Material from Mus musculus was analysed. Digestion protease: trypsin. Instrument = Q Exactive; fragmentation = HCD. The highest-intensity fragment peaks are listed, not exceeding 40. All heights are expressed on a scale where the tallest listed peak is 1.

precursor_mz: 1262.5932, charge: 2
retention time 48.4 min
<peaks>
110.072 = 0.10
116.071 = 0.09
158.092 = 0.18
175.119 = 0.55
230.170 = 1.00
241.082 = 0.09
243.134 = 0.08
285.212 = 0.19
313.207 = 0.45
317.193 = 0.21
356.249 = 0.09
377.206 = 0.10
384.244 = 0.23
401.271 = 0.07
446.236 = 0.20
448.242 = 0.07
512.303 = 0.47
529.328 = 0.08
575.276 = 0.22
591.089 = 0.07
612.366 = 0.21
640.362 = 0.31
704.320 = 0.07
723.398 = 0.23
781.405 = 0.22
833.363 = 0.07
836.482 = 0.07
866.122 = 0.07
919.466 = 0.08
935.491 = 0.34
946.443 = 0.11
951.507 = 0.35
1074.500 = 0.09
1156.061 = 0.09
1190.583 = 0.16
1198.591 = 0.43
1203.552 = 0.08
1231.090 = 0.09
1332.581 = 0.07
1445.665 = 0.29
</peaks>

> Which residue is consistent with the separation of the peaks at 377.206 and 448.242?
The residue mass of alanine (A) is 71.037, which matches the gap of 71.036.

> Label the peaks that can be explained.
158.092 = y1-17; 175.119 = y1; 230.170 = whole tag; 317.193 = y3; 377.206 = b1; 384.244 = b2-64; 446.236 = y4; 448.242 = b2; 512.303 = b3-64; 575.276 = y5; 640.362 = b4-64; 704.320 = y6; 833.363 = y7; 946.443 = y8; 1074.500 = y9; 1203.552 = y10; 1332.581 = y11; 1445.665 = y12

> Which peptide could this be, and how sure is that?
(+229.16)-M(+15.99)AQQM(+15.99)LDLEEQLEEEEAAR
Est. probability: 0.99
Could also be: none

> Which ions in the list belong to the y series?
y1, y3, y4, y5, y6, y7, y8, y9, y10, y11 and y12.

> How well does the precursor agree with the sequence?
A theoretical m/z of 1262.5909 puts the error at +1.9 ppm.

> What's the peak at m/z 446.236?
The signal at m/z 446.236 corresponds to y4, namely the last 4 residues (EAAR), charge 1+.